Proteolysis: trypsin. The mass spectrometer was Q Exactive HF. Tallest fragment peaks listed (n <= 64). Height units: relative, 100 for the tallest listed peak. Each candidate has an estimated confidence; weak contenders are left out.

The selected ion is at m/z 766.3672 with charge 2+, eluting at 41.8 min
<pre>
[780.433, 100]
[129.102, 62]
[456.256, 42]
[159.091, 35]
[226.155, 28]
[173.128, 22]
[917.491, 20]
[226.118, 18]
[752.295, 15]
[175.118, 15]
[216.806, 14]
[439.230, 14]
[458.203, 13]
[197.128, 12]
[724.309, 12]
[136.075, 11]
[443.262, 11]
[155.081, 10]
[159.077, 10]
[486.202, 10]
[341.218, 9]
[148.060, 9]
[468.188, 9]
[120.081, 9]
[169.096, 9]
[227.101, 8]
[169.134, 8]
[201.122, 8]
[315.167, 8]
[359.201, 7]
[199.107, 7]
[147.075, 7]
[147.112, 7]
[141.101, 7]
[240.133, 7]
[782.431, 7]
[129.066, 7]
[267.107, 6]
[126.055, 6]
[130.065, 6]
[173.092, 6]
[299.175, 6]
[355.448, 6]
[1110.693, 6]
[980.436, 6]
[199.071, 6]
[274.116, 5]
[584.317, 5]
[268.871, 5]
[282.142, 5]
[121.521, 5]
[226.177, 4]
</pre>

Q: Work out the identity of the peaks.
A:
175.118	y1+ +R
359.201	y3+ +PS
456.256	y4+ +P
584.317	y5+ +Q
780.433	y7+ +PV
917.491	y8+ +H
486.202	b4+
752.295	b6+ +EH
439.230	y4-NH3+
468.188	b4-H2O+
458.203	a4+
282.142	PPS internal
159.091	Imm-W

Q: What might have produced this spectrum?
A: [Gln->pyro-Glu]-QTSWEHPVQPPSR, 99%

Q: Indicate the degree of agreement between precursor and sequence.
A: The mass error is -1.1 ppm, as the calculated m/z is 766.3680.